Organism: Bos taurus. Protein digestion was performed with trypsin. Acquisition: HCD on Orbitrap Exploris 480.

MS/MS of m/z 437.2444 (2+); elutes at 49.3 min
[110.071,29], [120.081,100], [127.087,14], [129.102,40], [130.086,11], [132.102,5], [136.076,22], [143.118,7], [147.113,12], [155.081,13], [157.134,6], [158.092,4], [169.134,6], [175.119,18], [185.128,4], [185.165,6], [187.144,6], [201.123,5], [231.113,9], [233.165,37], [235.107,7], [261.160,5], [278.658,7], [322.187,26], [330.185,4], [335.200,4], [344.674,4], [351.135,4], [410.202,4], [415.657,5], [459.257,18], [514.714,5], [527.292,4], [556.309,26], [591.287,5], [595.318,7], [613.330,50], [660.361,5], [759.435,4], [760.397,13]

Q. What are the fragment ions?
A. 147.113 is y1 | 459.257 is y5 | 556.309 is y6 | 278.658 is y6(2+) | 613.330 is y7 | 760.397 is y8 | 261.160 is b2 | 129.102 is y1-18 | 130.086 is y1-17 | 595.318 is y7-18 | 233.165 is a2 | 127.087 is internal-GP-28 | 155.081 is internal-GP | 410.202 is internal-PPGTG | 120.081 is immonium F

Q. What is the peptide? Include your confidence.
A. LFGPPGTGK
Match confidence: probable, 95%

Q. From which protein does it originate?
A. 26S proteasome regulatory subunit 7 (PSMC2, Q5E9F9), residues 214 to 222 (shared; other genes: 5).

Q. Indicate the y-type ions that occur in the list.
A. y1, y5, y6, y7 and y8.

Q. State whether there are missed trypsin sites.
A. No missed cleavages.

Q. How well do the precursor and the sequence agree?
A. Error in ppm: -1.6 (calculated m/z 437.2451).